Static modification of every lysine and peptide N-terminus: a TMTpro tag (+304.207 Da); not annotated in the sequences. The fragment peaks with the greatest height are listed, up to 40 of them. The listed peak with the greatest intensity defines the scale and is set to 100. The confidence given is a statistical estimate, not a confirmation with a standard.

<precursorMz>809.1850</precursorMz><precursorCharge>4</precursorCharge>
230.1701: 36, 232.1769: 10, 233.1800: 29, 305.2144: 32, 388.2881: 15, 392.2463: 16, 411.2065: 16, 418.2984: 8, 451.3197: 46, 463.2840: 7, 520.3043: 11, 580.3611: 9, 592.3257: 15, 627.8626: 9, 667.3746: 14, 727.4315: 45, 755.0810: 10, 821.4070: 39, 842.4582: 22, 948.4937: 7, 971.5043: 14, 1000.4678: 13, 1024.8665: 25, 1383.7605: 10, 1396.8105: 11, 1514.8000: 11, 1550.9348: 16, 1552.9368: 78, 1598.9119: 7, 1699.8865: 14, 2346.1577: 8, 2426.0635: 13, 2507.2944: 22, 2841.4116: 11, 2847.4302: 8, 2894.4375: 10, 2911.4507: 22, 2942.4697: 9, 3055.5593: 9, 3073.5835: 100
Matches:
  SAETEKEMANMKEDFEK - 99%
Modifications: only the fixed ones
Theoretical neutral mass: 3232.7102 Da
Precursor error: +0.2 ppm
Backbone bonds with an ion: 12 of 16
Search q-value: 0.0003
Protein's organism: Mus musculus
Measured neutral mass: 3232.711 Da
Explained peaks: 305.21 is tag ion, 392.25 is b1, 451.32 is y1, 463.28 is b2, 580.36 is y2, 592.33 is b3, 627.86 is b6^2, 727.43 is y3, 755.08 is b12^3, 842.46 is y4, 971.50 is y5, 1383.76 is b7, 1514.80 is b8, 1699.89 is b10, 2507.29 is b14

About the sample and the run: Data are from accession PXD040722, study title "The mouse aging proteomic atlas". The material is from Mus musculus. Recorded for this sample: strain: C57BL/6J; genotype: wild type; mixed in run: ages 6, 15, 24 and 30 months. The digesting enzyme was trypsin. Instrument: Orbitrap Fusion Lumos.